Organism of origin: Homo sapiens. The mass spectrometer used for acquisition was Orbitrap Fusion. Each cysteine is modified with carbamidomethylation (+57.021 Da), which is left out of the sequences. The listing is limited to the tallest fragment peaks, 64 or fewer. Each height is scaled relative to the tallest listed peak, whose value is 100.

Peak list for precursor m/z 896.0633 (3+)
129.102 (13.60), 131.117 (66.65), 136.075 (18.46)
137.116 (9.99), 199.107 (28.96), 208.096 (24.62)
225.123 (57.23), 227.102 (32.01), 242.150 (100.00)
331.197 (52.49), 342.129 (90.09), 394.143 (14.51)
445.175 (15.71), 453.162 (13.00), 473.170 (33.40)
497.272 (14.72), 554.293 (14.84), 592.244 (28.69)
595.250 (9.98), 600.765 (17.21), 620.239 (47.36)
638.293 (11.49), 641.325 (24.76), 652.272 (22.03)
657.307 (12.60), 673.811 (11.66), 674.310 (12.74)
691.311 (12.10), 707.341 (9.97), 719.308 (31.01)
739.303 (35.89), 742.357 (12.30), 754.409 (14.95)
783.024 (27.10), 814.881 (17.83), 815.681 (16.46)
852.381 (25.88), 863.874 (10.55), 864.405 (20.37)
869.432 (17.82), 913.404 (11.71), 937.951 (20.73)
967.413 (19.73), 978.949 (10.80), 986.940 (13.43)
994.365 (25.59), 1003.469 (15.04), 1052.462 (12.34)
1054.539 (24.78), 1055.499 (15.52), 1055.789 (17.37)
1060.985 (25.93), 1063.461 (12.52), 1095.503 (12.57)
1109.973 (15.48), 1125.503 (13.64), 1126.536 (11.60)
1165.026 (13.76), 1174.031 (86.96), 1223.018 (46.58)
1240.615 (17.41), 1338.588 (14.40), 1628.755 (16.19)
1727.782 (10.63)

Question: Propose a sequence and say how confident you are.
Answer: IQPEDMFVCDINEKDISGPS(ph)PSK
Probability: 0.99

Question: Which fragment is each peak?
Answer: 129.102 = y1-H2O; 199.107 = int. PE-CO; 225.123 = b2-NH3; 227.102 = int. PE; 242.150 = b2; 331.197 = y3; 342.129 = int. PED; 394.143 = int. DMF; 473.170 = int. PEDM; 497.272 = y5-H3PO4; 554.293 = y6-H3PO4; 595.250 = y5; 620.239 = int. PEDMF; 641.325 = y7-H3PO4; 652.272 = y6; 719.308 = int. PEDMFV; 739.303 = y7; 754.409 = y8-H3PO4; 814.881 = y15-H3PO4(2+); 815.681 = y21(3+); 852.381 = y8; 863.874 = y15(2+); 869.432 = y9-H3PO4; 913.404 = y16(2+); 937.951 = y17-H3PO4(2+); 967.413 = y9; 986.940 = y17(2+); 1003.469 = y18-H3PO4(2+); 1052.462 = y18(2+); 1060.985 = y19-H3PO4(2+); 1095.503 = y10; 1109.973 = y19(2+); 1125.503 = y20-H3PO4(2+); 1174.031 = y21-H3PO4(2+); 1223.018 = y21(2+); 1240.615 = y12-H3PO4; 1338.588 = y12; 1628.755 = y15-H3PO4